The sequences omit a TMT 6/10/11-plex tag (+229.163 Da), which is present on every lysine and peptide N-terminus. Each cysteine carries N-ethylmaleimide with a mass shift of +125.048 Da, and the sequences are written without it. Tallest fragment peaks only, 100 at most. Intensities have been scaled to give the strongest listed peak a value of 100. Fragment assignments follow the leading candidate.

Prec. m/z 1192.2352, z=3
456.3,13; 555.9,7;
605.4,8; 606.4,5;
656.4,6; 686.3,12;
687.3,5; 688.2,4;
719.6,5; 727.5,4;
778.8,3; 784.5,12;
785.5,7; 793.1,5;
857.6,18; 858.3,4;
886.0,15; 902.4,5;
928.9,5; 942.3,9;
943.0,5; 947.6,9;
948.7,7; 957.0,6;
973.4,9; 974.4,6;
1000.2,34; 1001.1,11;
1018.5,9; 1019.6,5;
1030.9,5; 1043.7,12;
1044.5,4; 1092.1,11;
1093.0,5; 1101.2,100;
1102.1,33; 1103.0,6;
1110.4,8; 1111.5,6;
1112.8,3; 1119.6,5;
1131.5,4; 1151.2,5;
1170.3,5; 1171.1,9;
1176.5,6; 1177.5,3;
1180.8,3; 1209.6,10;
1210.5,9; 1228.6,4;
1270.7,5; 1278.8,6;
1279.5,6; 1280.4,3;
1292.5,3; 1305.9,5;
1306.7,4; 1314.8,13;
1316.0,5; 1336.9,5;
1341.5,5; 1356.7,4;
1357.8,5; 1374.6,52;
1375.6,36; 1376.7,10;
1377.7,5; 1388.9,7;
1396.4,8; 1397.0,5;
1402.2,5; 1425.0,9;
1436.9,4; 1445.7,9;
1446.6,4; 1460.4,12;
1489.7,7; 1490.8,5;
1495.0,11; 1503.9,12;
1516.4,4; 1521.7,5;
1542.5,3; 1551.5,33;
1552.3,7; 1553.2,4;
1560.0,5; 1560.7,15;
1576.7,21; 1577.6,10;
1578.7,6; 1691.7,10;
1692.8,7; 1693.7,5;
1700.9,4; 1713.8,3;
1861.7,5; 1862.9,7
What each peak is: {"y4": 456.3, "y6": 656.4, "y7": 727.5, "y8": 784.5, "y9": 947.6, "y10": 1018.5, "y11": 1119.6, "y12": 1176.5, "y14": 1374.6, "y15": 1489.7, "y16": 1576.7, "y17": 1691.7, "b3": 686.3, "b5": 902.4, "b6": 973.4, "b7": 1110.4, "b8": 1209.6, "b8^2+": 605.4, "b11": 1713.8, "b11^2+": 857.6, "b13^2+": 942.3, "b14^2+": 1000.2, "b15^2+": 1043.7, "b16^2+": 1101.2, "b19^2+": 1228.6, "b21^2+": 1314.8, "b22^2+": 1396.4, "b23^2+": 1425.0, "b24^2+": 1460.4, "b25^2+": 1503.9, "b29^2+": 1700.9, "y14-H2O": 1356.7, "b16-H2O^2+": 1092.1, "b26-H2O^2+": 1551.5, "b12^2+ or y25-H2O^3+": 886.0, "b25-H2O^2+ or b25-NH3^2+": 1495.0, "b3 isotope": 687.3, "y8 isotope": 785.5, "y9 isotope": 948.7, "b6 isotope": 974.4, "y10 isotope": 1019.6, "b7 isotope": 1111.5, "y12 isotope": 1177.5, "b8 isotope": 1210.5, "y14 isotope": 1375.6, "y15 isotope": 1490.8, "y16 isotope": 1577.6, "y17 isotope": 1692.8}
Call: LCDSEAHVCFEGLDSDPTGTAYGASIPLAR [99%]
Share of listed intensity explained: 67%; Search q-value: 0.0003; Measured neutral mass: 3573.684 Da; Residues whose order the peaks leave open: L1-D3, S4-E5, C9-E11, G12-L13, P17-T18, P27-A29

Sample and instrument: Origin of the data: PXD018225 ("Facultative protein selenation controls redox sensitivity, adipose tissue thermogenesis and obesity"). The biological source of the sample is Mus musculus. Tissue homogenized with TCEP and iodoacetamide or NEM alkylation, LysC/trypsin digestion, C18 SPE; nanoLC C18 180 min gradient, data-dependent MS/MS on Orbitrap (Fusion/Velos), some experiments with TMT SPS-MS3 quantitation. Proteolysis was carried out with trypsin. How were the spectra acquired? On LTQ Orbitrap Velos, using CID. Fragment masses are of low resolution, good to about 0.5 m/z.